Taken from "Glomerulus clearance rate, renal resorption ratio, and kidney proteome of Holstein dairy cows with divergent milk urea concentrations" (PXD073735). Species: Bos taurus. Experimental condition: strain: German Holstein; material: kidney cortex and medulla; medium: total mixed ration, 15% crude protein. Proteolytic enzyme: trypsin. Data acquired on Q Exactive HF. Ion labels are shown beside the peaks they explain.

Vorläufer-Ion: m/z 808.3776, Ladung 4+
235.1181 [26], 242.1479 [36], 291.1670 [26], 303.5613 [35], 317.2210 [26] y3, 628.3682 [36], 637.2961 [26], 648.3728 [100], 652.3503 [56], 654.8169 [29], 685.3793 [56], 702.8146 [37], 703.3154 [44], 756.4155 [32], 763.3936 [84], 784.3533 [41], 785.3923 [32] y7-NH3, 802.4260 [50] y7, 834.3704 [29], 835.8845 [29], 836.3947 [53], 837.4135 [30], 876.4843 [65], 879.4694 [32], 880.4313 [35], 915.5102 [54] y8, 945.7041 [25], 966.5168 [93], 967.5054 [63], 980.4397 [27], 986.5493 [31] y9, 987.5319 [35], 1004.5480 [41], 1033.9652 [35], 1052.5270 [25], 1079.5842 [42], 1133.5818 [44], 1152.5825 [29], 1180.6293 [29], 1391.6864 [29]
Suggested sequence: SSPSFSSLHYQDAGNYVC[Propionamide]ETALQEVEGLK - toss-up
Measured neutral mass: 3229.481 Da